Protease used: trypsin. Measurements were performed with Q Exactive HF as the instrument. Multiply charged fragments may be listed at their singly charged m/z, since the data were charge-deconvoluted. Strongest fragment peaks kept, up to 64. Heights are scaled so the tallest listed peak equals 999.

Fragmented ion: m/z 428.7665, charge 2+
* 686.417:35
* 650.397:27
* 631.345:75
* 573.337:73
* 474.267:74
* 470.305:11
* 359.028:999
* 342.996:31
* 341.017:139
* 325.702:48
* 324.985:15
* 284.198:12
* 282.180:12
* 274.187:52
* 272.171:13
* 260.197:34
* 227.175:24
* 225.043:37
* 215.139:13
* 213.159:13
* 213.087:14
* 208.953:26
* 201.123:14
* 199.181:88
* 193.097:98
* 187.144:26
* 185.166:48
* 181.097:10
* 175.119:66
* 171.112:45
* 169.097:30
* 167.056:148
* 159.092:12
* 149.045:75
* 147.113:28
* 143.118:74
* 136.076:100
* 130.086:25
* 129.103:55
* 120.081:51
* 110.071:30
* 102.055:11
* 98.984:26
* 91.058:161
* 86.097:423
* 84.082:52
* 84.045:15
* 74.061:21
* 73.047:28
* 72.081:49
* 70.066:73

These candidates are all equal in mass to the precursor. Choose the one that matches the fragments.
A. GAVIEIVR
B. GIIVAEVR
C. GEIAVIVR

Answer: B (GIIVAEVR). For the b and y ions, the match counts are 2 for A, 7 for B and 2 for C.

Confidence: 98%
Assigned peaks: 72.081 is imm V, 84.045 is imm E-H2O, 86.097 is imm L/I, 102.055 is imm E, 143.118 is a2, 171.112 is b2, 175.119 is y1, 274.187 is y2, 284.198 is b3, 474.267 is y4, 573.337 is y5, 686.417 is y6